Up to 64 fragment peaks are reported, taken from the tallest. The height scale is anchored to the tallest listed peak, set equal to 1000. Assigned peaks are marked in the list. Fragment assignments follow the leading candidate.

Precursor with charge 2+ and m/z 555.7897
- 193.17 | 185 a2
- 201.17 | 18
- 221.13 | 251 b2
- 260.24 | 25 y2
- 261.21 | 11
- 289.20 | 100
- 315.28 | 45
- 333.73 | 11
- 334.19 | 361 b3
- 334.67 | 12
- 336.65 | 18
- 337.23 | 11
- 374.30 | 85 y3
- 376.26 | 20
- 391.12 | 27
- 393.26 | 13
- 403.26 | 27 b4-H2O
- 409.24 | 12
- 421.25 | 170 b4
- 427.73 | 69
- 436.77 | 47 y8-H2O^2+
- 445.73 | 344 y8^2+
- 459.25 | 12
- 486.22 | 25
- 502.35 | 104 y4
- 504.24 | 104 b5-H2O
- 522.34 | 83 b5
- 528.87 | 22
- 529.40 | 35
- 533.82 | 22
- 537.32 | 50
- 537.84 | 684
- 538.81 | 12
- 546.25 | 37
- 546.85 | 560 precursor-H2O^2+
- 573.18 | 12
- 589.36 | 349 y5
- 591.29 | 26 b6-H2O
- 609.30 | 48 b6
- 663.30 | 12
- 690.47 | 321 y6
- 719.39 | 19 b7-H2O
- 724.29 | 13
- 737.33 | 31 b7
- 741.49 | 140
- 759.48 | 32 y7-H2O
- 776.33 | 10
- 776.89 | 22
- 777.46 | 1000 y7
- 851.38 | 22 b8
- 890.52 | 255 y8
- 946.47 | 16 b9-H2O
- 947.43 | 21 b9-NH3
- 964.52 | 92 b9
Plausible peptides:
- GYLSTSQNLK [99%]
Mods: none
Monoisotopic mass: 1109.5717 Da
Error: -6.2 ppm
Cleavages seen: 8 of 9
Neutral mass: 1109.565 Da
Stretches of unproven order: G1-Y2

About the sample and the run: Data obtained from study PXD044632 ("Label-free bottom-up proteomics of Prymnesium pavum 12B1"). Organism: Prymnesium parvum. Recorded for this sample: strain: 12B1; material: lyophilized cell pellet; extract: tryptic peptides (urea/SDS lysate). The peptides result from digestion with trypsin. Spectra were recorded on Orbitrap Fusion using CID fragmentation. Low-resolution MS/MS; allow 0.5 m/z on fragment masses.